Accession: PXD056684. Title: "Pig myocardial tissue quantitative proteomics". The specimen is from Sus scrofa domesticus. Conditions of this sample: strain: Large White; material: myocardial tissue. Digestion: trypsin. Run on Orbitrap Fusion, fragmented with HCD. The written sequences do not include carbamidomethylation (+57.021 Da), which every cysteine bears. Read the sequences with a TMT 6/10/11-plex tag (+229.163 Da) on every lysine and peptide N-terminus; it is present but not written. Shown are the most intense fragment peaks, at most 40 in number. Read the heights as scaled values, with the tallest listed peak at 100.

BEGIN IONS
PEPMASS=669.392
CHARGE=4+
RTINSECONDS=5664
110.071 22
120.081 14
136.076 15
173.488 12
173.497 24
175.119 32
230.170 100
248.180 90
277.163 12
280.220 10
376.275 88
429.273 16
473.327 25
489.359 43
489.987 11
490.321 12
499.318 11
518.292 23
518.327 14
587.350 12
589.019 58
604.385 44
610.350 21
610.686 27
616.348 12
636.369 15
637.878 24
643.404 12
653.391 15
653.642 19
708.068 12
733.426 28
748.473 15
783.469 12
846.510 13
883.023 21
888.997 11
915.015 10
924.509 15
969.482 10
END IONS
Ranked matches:
#1 KM[Oxidation]EKEPLGPDLEDLK 90%
Chemical formula: C108[13C]16H208N22[15N]4O35S | Theoretical neutral mass: 2673.5434 Da | Matched intensity: 43% | Bonds covered: 5 of 14 | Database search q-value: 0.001
Fragment assignments:
- 230.170: tag ion
- 376.275: y1+
- 489.359: y2+
- 604.385: y3+
- 610.350: b10+++
- 610.686: b10+++ isotope
- 616.348: internal EKE
- 653.391: precursor-CH4SO++++
- 653.642: precursor-CH4SO++++ isotope
- 733.426: y4+
- 846.510: y5+
- 915.015: b10++